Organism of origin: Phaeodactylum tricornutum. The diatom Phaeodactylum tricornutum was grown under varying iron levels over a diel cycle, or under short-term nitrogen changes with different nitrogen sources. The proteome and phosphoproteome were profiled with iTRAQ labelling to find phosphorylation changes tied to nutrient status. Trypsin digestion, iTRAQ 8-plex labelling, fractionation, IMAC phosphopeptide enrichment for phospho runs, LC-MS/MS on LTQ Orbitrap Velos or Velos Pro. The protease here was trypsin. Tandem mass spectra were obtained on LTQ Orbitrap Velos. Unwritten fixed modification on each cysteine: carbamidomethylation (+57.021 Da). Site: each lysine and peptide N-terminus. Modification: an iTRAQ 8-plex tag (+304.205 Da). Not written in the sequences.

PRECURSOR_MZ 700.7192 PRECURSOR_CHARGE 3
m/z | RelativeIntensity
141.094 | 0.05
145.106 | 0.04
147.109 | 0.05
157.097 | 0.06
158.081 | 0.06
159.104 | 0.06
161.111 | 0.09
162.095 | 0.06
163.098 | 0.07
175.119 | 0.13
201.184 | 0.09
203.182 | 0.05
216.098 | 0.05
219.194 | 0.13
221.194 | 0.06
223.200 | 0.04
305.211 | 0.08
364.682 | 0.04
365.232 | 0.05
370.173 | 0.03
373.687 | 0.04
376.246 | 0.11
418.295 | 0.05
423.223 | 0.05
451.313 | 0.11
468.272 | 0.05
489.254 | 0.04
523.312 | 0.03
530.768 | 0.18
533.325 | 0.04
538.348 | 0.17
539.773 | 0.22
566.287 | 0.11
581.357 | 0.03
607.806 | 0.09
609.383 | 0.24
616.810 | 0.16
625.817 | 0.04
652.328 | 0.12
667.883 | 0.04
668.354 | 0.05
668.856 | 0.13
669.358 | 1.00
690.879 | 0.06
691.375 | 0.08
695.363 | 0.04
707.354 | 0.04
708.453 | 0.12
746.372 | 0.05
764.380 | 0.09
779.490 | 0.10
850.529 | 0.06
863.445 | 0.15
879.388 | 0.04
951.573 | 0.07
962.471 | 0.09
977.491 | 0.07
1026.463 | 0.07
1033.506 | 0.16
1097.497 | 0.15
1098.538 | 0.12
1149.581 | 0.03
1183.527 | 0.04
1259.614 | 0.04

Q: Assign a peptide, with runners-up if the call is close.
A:
- GGGNSSVNTATAAVASK, probability 99%

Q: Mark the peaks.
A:
tag ion	305.21
y1+	451.31
y2+	538.35
y3+	609.38
y4+	708.45
b6-H2O+	746.37
b6+	764.38
y5+	779.49
y6+	850.53
b7+	863.45
y7+	951.57
b8+	977.49
b10+	1149.58

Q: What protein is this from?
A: CCT domain-containing protein (PTTT1_LOCUS45202, A0A8J9X670), residues 395 to 411.